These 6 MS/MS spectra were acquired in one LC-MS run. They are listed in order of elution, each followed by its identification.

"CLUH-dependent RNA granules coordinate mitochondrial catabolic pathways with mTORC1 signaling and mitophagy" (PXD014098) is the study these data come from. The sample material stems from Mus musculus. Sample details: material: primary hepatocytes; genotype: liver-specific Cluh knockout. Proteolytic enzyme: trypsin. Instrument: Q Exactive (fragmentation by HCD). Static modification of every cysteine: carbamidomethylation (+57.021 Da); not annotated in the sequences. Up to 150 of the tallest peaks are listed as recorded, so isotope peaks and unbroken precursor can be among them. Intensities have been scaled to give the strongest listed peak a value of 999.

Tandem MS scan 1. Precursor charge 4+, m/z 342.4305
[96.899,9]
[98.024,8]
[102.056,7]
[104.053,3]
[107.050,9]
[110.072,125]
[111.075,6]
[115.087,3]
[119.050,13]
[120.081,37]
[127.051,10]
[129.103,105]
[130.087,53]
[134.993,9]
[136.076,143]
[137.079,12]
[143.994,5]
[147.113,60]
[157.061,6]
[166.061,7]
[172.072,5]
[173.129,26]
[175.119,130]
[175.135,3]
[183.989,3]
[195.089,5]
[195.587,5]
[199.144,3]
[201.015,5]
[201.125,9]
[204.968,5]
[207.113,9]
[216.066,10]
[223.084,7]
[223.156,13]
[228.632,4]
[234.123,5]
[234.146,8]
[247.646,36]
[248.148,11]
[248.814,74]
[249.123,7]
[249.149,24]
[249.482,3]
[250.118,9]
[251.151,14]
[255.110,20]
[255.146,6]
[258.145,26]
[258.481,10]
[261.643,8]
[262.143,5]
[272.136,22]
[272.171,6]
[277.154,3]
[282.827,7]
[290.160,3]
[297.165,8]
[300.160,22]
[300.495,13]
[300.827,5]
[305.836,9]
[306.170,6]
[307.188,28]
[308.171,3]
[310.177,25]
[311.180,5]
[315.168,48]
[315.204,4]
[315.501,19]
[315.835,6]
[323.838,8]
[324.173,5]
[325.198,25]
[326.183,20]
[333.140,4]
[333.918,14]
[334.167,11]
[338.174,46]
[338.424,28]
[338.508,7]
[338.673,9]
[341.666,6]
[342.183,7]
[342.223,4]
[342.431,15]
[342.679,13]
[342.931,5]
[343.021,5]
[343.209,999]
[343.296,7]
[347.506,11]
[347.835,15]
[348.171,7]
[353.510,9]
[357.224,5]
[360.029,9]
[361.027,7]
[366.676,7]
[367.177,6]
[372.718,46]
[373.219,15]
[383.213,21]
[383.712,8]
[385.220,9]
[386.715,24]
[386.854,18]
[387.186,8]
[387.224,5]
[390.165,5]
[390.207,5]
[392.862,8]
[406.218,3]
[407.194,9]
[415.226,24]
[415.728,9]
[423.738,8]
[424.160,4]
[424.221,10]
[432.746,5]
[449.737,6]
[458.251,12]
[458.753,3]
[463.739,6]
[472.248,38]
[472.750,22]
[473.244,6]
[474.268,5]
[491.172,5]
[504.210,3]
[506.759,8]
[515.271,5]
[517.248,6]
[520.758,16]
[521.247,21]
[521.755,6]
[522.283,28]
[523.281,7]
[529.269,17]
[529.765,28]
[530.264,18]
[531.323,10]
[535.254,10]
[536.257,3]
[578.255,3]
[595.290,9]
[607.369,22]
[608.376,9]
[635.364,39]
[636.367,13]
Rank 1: DRIHLHGNNYK
Confidence: confident
Modified residues: none
Source protein: Alpha-tocopherol transfer protein (Ttpa, Q8BWP5)
Peaks accounted for: 147.113 = y(1), 310.177 = y(2), 424.221 = y(3), 595.290 = y(5), 366.676 = y(6) 2+, 272.136 = b(2), 385.220 = b(3), 522.283 = b(4), 261.643 = b(4) 2+, 635.364 = b(5), 386.715 = b(6) 2+, 258.145 = b(6) 3+, 415.226 = b(7) 2+, 277.154 = b(7) 3+, 472.248 = b(8) 2+, 315.168 = b(8) 3+, 529.269 = b(9) 2+, 129.103 = y(1)-H2O, 130.087 = y(1)-NH3, 407.194 = y(3)-NH3, 578.255 = y(5)-NH3, 255.110 = b(2)-NH3, 406.218 = b(7)-H2O 2+, 463.739 = b(8)-NH3 2+, 520.758 = b(9)-NH3 2+, 357.224 = a(3), 607.369 = a(5), 338.174 = precursor-NH3 4+, 342.431 = precursor 4+, 172.072 = internal GN, 195.089 = internal HG, 223.156 = internal IH-CO, 251.151 = internal IH, 308.171 = internal LHG, 110.072 = immonium H, 136.076 = immonium Y, 111.075 = immonium H M+1, 137.079 = immonium Y M+1, 258.481 = b(6) 3+ M+1, 262.143 = b(4) 2+ M+1, 311.180 = y(2) M+1, 315.501 = b(8) 3+ M+1, 315.835 = b(8) 3+ M+2, 338.424 = precursor-NH3 4+ M+1, 338.673 = precursor-NH3 4+ M+2, 342.679 = precursor 4+ M+1, 342.931 = precursor 4+ M+2, 367.177 = y(6) 2+ M+1, 415.728 = b(7) 2+ M+1, 472.750 = b(8) 2+ M+1, 608.376 = a(5) M+1, 636.367 = b(5) M+1

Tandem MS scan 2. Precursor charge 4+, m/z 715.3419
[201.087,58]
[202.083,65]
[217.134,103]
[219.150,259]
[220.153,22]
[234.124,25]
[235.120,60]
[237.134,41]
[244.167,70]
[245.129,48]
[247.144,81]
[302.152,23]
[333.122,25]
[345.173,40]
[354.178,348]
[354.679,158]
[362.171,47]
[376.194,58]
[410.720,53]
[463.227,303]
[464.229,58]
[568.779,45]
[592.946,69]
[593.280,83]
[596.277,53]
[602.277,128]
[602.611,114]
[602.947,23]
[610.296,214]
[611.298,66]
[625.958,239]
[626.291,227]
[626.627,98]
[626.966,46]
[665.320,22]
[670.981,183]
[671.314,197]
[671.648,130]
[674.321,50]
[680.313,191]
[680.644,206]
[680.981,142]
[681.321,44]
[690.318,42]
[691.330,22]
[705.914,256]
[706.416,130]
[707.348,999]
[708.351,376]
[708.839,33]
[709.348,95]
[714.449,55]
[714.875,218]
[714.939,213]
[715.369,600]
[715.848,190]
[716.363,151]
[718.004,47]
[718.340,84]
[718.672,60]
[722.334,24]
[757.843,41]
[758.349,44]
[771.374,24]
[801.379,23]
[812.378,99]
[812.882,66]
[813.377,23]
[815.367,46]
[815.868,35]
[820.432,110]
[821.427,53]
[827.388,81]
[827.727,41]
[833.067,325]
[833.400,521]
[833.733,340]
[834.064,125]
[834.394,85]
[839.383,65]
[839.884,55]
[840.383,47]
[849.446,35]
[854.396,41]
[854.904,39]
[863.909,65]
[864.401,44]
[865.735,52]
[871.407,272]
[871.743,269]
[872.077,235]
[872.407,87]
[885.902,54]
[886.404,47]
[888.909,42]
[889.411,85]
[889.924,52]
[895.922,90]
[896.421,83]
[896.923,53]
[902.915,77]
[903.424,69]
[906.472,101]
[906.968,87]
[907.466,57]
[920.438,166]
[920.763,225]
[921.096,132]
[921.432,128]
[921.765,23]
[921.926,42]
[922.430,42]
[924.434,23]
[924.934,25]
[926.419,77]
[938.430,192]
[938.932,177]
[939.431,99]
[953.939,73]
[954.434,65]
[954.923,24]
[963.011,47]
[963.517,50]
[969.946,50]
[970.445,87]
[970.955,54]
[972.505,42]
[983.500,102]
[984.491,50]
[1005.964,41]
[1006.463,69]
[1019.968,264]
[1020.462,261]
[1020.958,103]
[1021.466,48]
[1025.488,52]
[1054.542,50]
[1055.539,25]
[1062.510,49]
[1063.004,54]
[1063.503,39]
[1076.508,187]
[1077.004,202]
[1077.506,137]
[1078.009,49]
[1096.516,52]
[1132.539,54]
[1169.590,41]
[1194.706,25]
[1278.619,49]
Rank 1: VFDPSRFAPDSSHHSHAYLPFSGGSR
Confidence: confident
Modified residues: none
Source protein: Cytochrome P450 4A14 (Cyp4a14, O35728)
Peaks accounted for: 376.194 = y(4), 463.227 = y(5), 610.296 = y(6), 707.348 = y(7), 354.178 = y(7) 2+, 820.432 = y(8), 410.720 = y(8) 2+, 983.500 = y(9), 1054.542 = y(10), 1278.619 = y(12), 863.909 = y(16) 2+, 969.946 = y(18) 2+, 833.067 = y(23) 3+, 871.407 = y(24) 3+, 920.438 = y(25) 3+, 247.144 = b(2), 362.171 = b(3), 1132.539 = b(10), 722.334 = b(13) 2+, 902.915 = b(16) 2+, 602.277 = b(16) 3+, 938.430 = b(17) 2+, 625.958 = b(17) 3+, 1019.968 = b(18) 2+, 680.313 = b(18) 3+, 1076.508 = b(19) 2+, 718.004 = b(19) 3+, 245.129 = y(2)-NH3, 690.318 = y(7)-NH3, 345.173 = y(7)-H2O 2+, 219.150 = a(2), 202.083 = internal SGG, 220.153 = a(2) M+1, 354.679 = y(7) 2+ M+1, 464.229 = y(5) M+1, 602.611 = b(16) 3+ M+1, 602.947 = b(16) 3+ M+2, 611.298 = y(6) M+1, 626.291 = b(17) 3+ M+1, 626.627 = b(17) 3+ M+2, 626.966 = b(17) 3+ M+3, 680.644 = b(18) 3+ M+1, 680.981 = b(18) 3+ M+2, 681.321 = b(18) 3+ M+3, 708.351 = y(7) M+1, 709.348 = y(7) M+2, 718.340 = b(19) 3+ M+1, 718.672 = b(19) 3+ M+2, 833.400 = y(23) 3+ M+1, 833.733 = y(23) 3+ M+2, 834.064 = y(23) 3+ M+3, 871.743 = y(24) 3+ M+1, 872.077 = y(24) 3+ M+2, 872.407 = y(24) 3+ M+3, 903.424 = b(16) 2+ M+1, 938.932 = b(17) 2+ M+1, 939.431 = b(17) 2+ M+2, 970.445 = y(18) 2+ M+1, 970.955 = y(18) 2+ M+2, 1020.462 = b(18) 2+ M+1, 1020.958 = b(18) 2+ M+2, 1021.466 = b(18) 2+ M+3, 1055.539 = y(10) M+1, 1077.004 = b(19) 2+ M+1, 1077.506 = b(19) 2+ M+2, 1078.009 = b(19) 2+ M+3

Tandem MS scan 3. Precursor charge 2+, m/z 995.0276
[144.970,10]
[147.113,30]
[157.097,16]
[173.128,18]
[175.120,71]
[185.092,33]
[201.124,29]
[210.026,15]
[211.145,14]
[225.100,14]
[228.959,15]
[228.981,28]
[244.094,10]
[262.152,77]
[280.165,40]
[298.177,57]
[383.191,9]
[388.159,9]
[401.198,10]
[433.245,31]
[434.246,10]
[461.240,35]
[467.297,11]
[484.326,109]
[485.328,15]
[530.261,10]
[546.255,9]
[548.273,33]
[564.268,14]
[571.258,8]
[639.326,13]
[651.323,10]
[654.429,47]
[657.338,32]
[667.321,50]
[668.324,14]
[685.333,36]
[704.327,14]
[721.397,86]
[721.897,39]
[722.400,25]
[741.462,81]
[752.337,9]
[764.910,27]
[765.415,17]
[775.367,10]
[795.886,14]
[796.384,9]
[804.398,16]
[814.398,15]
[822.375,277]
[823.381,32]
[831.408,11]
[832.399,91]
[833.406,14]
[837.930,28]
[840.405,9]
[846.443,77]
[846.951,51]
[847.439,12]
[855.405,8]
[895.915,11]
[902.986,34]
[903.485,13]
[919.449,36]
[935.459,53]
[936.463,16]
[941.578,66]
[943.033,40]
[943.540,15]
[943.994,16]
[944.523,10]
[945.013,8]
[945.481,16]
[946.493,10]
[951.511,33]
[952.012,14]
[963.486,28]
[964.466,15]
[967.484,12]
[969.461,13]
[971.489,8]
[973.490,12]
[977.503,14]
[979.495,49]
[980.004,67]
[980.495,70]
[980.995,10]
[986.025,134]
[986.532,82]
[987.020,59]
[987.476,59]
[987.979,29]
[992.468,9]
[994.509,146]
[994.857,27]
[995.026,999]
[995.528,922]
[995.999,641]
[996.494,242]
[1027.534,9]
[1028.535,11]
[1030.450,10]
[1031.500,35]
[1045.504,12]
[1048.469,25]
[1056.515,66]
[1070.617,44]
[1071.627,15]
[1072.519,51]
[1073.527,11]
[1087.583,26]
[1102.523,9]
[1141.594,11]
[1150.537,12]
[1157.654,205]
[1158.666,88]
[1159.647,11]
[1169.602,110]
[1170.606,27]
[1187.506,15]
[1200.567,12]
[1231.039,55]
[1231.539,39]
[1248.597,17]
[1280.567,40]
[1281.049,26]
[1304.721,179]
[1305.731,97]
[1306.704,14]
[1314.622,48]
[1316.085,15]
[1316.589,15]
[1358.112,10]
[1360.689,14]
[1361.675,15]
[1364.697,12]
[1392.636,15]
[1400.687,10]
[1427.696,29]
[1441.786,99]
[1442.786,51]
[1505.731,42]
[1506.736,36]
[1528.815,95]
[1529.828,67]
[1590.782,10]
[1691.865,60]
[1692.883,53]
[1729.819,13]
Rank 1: SPIYSHFSETVSGLPVIR
Confidence: confident
Modified residues: none
Peaks accounted for: 175.120 = y(1), 484.326 = y(4), 654.429 = y(6), 741.462 = y(7), 941.578 = y(9), 1070.617 = y(10), 1157.654 = y(11), 1304.721 = y(12), 1441.786 = y(13), 721.397 = y(13) 2+, 1528.815 = y(14), 764.910 = y(14) 2+, 1691.865 = y(15), 846.443 = y(15) 2+, 902.986 = y(16) 2+, 951.511 = y(17) 2+, 185.092 = b(2), 298.177 = b(3), 461.240 = b(4), 548.273 = b(5), 685.333 = b(6), 832.399 = b(7), 1048.469 = b(9), 1248.597 = b(11), 1392.636 = b(13), 1505.731 = b(14), 467.297 = y(4)-NH3, 837.930 = y(15)-NH3 2+, 280.165 = b(3)-H2O, 530.261 = b(5)-H2O, 667.321 = b(6)-H2O, 157.097 = a(2), 433.245 = a(4), 657.338 = a(6), 986.025 = precursor-H2O 2+, 995.026 = precursor 2+, 211.145 = internal PI, 225.100 = internal SH, 388.159 = internal YSH, 434.246 = a(4) M+1, 485.328 = y(4) M+1, 668.324 = b(6)-H2O M+1, 721.897 = y(13) 2+ M+1, 722.400 = y(13) 2+ M+2, 765.415 = y(14) 2+ M+1, 833.406 = b(7) M+1, 846.951 = y(15) 2+ M+1, 903.485 = y(16) 2+ M+1, 952.012 = y(17) 2+ M+1, 986.532 = precursor-H2O 2+ M+1, 995.528 = precursor 2+ M+1, 1071.627 = y(10) M+1, 1158.666 = y(11) M+1, 1305.731 = y(12) M+1, 1442.786 = y(13) M+1, 1506.736 = b(14) M+1, 1529.828 = y(14) M+1, 1692.883 = y(15) M+1
Likely co-fragmented peptide: SLEAYLNQHLPGFGSDSR/2 at m/z 995.99, with 201.124 = b(2), 262.152 = y(2), 564.268 = b(5), 822.375 = y(8), 919.449 = b(8), 935.459 = y(9), 1056.515 = b(9), 1072.519 = y(10), 1169.602 = b(10), 1314.622 = y(12), 1427.696 = y(13), 1729.819 = b(16)

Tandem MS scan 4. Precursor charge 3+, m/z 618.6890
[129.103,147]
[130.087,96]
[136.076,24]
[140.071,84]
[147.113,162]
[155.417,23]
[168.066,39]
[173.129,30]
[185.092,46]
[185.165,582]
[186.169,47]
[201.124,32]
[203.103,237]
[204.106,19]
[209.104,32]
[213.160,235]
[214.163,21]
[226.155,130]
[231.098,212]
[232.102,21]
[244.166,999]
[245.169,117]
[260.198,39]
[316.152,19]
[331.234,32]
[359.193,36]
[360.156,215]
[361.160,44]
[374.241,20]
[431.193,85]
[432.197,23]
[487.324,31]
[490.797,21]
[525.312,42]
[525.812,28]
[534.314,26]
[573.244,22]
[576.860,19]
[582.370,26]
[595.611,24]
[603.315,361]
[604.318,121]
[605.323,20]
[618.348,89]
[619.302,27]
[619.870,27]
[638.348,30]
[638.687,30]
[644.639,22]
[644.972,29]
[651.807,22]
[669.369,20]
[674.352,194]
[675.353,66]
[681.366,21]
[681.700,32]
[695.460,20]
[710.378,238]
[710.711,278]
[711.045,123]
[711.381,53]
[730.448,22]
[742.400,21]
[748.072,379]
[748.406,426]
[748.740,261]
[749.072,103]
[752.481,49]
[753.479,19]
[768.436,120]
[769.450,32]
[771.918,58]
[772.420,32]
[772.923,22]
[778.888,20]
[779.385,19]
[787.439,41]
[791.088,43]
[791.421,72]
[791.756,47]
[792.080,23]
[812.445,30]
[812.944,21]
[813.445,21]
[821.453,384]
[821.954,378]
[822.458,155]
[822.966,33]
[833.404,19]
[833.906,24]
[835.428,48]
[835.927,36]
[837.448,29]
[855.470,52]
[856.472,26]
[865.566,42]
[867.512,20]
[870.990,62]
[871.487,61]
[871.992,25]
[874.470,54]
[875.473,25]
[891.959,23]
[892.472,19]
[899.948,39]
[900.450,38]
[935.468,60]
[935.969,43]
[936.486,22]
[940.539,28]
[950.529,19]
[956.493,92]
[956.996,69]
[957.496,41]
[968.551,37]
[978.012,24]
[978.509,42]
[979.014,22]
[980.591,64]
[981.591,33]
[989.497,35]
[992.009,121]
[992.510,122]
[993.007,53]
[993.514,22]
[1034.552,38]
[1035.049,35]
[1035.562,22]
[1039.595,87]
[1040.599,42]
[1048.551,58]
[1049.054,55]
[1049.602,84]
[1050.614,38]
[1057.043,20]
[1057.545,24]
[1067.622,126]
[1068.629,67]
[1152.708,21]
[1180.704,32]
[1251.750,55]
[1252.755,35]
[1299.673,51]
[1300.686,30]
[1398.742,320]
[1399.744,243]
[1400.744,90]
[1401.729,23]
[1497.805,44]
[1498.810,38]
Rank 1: LVVNRLGLDSLAPFDPK
Confidence: confident
Modified residues: none
Source protein: Formimidoyltransferase-cyclodeaminase (Ftcd, Q91XD4)
Peaks accounted for: 147.113 = y(1), 244.166 = y(2), 359.193 = y(3), 603.315 = y(5), 674.352 = y(6), 787.439 = y(7), 874.470 = y(8), 989.497 = y(9), 771.918 = y(14) 2+, 821.453 = y(15) 2+, 870.990 = y(16) 2+, 213.160 = b(2), 582.370 = b(5), 695.460 = b(6), 752.481 = b(7), 865.566 = b(8), 980.591 = b(9), 490.797 = b(9) 2+, 1067.622 = b(10), 534.314 = b(10) 2+, 1180.704 = b(11), 1251.750 = b(12), 129.103 = y(1)-H2O, 130.087 = y(1)-NH3, 226.155 = y(2)-H2O, 812.445 = y(15)-H2O 2+, 1049.602 = b(10)-H2O, 525.312 = b(10)-H2O 2+, 185.165 = a(2), 1152.708 = a(11), 173.129 = internal SL-CO, 201.124 = internal SL, 316.152 = internal LDS, 360.156 = internal PFD, 431.193 = internal APFD, 186.169 = a(2) M+1, 214.163 = b(2) M+1, 245.169 = y(2) M+1, 361.160 = internal PFD M+1, 432.197 = internal APFD M+1, 525.812 = b(10)-H2O 2+ M+1, 604.318 = y(5) M+1, 605.323 = y(5) M+2, 675.353 = y(6) M+1, 753.479 = b(7) M+1, 772.420 = y(14) 2+ M+1, 772.923 = y(14) 2+ M+2, 812.944 = y(15)-H2O 2+ M+1, 813.445 = y(15)-H2O 2+ M+2, 821.954 = y(15) 2+ M+1, 822.458 = y(15) 2+ M+2, 822.966 = y(15) 2+ M+3, 871.487 = y(16) 2+ M+1, 871.992 = y(16) 2+ M+2, 875.473 = y(8) M+1, 981.591 = b(9) M+1, 1050.614 = b(10)-H2O M+1, 1068.629 = b(10) M+1, 1252.755 = b(12) M+1

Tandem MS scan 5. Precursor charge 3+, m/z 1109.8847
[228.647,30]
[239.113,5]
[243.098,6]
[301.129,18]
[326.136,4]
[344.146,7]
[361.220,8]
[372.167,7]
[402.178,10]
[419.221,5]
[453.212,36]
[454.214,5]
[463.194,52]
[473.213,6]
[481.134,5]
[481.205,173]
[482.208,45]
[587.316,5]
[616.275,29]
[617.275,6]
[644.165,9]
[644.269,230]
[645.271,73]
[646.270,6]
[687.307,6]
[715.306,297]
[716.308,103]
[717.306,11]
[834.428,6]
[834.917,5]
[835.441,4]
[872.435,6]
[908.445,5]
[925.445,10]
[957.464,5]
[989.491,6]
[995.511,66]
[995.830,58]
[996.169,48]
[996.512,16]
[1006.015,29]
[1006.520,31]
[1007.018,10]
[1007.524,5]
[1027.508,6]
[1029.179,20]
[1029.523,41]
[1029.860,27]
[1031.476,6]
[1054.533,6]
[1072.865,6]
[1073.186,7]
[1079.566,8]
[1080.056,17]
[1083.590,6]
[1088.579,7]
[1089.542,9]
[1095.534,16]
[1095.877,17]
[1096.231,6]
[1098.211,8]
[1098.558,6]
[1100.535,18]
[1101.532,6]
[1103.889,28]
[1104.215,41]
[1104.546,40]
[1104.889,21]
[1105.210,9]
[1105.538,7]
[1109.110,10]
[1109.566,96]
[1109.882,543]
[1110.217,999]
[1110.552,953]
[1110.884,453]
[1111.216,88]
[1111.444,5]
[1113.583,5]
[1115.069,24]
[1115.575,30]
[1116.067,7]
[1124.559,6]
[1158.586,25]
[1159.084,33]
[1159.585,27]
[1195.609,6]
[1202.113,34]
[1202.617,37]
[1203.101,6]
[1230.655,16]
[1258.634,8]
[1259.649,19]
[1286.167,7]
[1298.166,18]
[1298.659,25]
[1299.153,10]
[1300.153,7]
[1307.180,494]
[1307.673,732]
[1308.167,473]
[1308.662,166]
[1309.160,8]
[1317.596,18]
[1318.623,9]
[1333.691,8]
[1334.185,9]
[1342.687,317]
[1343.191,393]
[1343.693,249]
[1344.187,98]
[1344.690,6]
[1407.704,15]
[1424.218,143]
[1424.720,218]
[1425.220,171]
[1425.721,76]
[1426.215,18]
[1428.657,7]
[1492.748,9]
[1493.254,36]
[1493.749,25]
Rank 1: [Acetyl]-AETHYAPLSSAFPFVTSYQTGSSRLPEVSR
Confidence: probable
Modified residues: acetylation on the N-terminus
Peaks accounted for: 361.220 = y(3), 587.316 = y(5), 834.428 = y(15) 2+, 1006.015 = y(18) 2+, 1115.069 = y(20) 2+, 1158.586 = y(21) 2+, 1202.113 = y(22) 2+, 1258.634 = y(23) 2+, 1307.180 = y(24) 2+, 1342.687 = y(25) 2+, 1424.218 = y(26) 2+, 1492.748 = y(27) 2+, 1029.179 = y(28) 3+, 243.098 = b(2), 344.146 = b(3), 481.205 = b(4), 644.269 = b(5), 715.306 = b(6), 925.445 = b(8), 1298.166 = y(24)-H2O 2+, 1333.691 = y(25)-H2O 2+, 326.136 = b(3)-H2O, 463.194 = b(4)-H2O, 453.212 = a(4), 616.275 = a(5), 687.307 = a(6), 1103.889 = precursor-H2O 3+, 1109.882 = precursor 3+, 239.113 = internal TH, 301.129 = internal HY, 372.167 = internal HYA, 402.178 = internal THY, 473.213 = internal THYA, 454.214 = a(4) M+1, 482.208 = b(4) M+1, 617.275 = a(5) M+1, 645.271 = b(5) M+1, 646.270 = b(5) M+2, 716.308 = b(6) M+1, 717.306 = b(6) M+2, 1006.520 = y(18) 2+ M+1, 1007.018 = y(18) 2+ M+2, 1007.524 = y(18) 2+ M+3, 1104.215 = precursor-H2O 3+ M+1, 1104.546 = precursor-H2O 3+ M+2, 1104.889 = precursor-H2O 3+ M+3, 1110.217 = precursor 3+ M+1, 1110.552 = precursor 3+ M+2, 1110.884 = precursor 3+ M+3, 1115.575 = y(20) 2+ M+1, 1159.084 = y(21) 2+ M+1, 1159.585 = y(21) 2+ M+2, 1202.617 = y(22) 2+ M+1, 1298.659 = y(24)-H2O 2+ M+1, 1299.153 = y(24)-H2O 2+ M+2, 1307.673 = y(24) 2+ M+1, 1308.167 = y(24) 2+ M+2, 1308.662 = y(24) 2+ M+3, 1334.185 = y(25)-H2O 2+ M+1, 1343.191 = y(25) 2+ M+1, 1343.693 = y(25) 2+ M+2, 1344.187 = y(25) 2+ M+3, 1424.720 = y(26) 2+ M+1, 1425.220 = y(26) 2+ M+2, 1425.721 = y(26) 2+ M+3

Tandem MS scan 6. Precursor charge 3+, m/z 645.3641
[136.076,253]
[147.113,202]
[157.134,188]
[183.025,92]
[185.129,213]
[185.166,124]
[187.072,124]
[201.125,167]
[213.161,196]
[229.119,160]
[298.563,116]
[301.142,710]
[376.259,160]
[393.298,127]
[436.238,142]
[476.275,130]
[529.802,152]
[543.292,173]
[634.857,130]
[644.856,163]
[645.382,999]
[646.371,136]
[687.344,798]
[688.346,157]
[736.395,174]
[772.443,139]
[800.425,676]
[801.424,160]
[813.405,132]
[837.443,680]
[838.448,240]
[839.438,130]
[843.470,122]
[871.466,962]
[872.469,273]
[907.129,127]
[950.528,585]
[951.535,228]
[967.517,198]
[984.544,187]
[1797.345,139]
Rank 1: RTAVDSGIALLTNFQVTK
Confidence: probable
Modified residues: none
Source protein: Carbamoyl-phosphate synthase [ammonia], mitochondrial (Cps1, Q8C196)
Peaks accounted for: 147.113 = y(1), 736.395 = y(6), 837.443 = y(7), 950.528 = y(8), 543.292 = b(5), 687.344 = b(7), 800.425 = b(8), 871.466 = b(9), 436.238 = b(9) 2+, 984.544 = b(10), 967.517 = b(10)-NH3, 843.470 = a(9), 157.134 = internal IA-CO, 185.129 = internal IA, 201.125 = internal VT, 688.346 = b(7) M+1, 801.424 = b(8) M+1, 838.448 = y(7) M+1, 872.469 = b(9) M+1, 951.535 = y(8) M+1